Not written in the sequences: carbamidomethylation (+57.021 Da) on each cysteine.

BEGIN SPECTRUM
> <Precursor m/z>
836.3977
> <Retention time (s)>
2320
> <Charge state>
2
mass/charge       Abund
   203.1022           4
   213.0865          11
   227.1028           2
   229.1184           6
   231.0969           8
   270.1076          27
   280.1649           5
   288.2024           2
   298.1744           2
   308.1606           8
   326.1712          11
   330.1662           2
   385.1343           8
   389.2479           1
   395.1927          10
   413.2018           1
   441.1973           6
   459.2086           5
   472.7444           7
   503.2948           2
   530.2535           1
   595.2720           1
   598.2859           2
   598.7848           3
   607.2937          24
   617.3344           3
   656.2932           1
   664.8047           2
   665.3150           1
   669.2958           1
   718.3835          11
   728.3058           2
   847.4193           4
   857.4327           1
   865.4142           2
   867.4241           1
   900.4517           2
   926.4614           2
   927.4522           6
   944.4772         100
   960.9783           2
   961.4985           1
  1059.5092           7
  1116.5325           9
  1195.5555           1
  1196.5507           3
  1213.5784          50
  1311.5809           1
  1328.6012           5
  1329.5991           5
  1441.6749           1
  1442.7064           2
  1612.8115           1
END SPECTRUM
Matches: {"ETLDPGDPETNNTIR": "high"}
Mods: none; Calculated monoisotopic mass: 1670.7748 Da; Precursor error: +3.6 ppm; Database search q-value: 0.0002; From protein: Pre-mRNA-processing factor 39 (PRPF39, Q86UA1); Taxon: Homo sapiens; Neutral mass: 1670.781 Da
Labelled peaks:
* 944.48 = y8
* 1213.58 = y11
* 270.11 = int DPG
* 607.29 = y11++
* 326.17 = b3-H2O
* 213.09 = b2-H2O
* 718.38 = y6
* 1116.53 = y10
* 231.10 = b2
* 385.13 = int DPGD
* 472.74 = y8++
* 1059.51 = y9
* 441.20 = b4-H2O
* 229.12 = int LD
* 927.45 = y8-NH3
* 459.21 = b4
* 1329.60 = y12 isotope
* 1328.60 = y12
* 847.42 = y7
* 203.10 = a2
* 617.33 = y5
* 598.78 = y11-NH3++
* 1196.55 = y11-NH3
* 330.17 = int TLD
* 598.29 = y11-H2O++
* 503.29 = y4
* 664.80 = y12++
* 288.20 = y2
* 926.46 = y8-H2O
* 227.10 = int PE
* 728.31 = b7
* 1311.58 = y12-NH3
* 530.25 = y9++
* 595.27 = b6-H2O
* 1195.56 = y11-H2O
* 1441.67 = y13
* 389.25 = y3
* 656.29 = y12-NH3++

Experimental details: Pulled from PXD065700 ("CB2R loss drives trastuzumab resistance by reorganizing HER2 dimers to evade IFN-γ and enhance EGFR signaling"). The sample was obtained from Homo sapiens. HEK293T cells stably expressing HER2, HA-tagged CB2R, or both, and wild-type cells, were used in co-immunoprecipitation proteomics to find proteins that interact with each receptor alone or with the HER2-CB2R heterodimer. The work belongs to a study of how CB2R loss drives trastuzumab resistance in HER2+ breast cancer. Experimental condition: strain: HEK293T; material: cells; genotype: wild type. The digestion used trypsin. Tandem mass spectra were obtained on Q Exactive by means of HCD fragmentation.